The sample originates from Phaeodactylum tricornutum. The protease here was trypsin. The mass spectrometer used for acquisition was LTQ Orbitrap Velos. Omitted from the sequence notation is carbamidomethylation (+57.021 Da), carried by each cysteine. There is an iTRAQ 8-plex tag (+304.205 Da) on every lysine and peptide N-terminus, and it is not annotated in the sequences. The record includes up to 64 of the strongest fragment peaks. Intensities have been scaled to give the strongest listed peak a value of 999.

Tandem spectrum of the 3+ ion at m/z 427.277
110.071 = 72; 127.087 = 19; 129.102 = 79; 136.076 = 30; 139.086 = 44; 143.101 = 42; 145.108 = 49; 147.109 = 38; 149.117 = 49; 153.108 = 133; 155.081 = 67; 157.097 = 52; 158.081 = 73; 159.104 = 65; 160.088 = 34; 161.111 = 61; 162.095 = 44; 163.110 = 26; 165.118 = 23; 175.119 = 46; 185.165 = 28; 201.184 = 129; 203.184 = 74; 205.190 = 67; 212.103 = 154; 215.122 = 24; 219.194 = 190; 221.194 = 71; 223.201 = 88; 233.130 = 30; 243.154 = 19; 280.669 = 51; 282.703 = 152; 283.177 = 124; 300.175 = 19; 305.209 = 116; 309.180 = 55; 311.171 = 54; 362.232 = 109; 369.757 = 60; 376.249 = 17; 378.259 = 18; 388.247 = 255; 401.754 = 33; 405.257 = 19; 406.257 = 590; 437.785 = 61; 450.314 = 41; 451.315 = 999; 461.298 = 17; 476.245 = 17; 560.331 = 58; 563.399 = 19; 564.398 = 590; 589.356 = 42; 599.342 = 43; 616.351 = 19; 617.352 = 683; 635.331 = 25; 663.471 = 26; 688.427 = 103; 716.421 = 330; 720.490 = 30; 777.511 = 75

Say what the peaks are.
y1 +K at 451.315, y2 +L at 564.398, y2^2 at 282.703, y3 +V at 663.471, y4 +G at 720.490, y5 +G at 777.511, y6^2 +P at 437.785, b1 +T at 406.257, b3 +PG at 560.331, b4 +G at 617.352, b5 +V at 716.421, b4-H2O at 599.342, a1 at 378.259, a4 at 589.356, a5 at 688.427, int(PG-CO) at 127.087, int(GV-CO) at 129.102, int(PG) at 155.081, int(GV) at 157.097, int(PGG) at 212.103, int(PGGV) at 311.171, tag ion at 305.209

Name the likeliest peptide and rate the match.
TPGGVLK
ID confidence: very strong

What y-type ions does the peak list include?
y1, y2, y3, y4, y5 and y6.

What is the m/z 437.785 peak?
The m/z 437.785 peak is y6^2, meaning the last 6 residues (PGGVLK), charge 2+.

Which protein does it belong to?
60S ribosomal protein L34 (PTTT1_LOCUS48742, A0A8J9SEQ3), residues 27 to 33.

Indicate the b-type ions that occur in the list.
b1, b3, b4 and b5.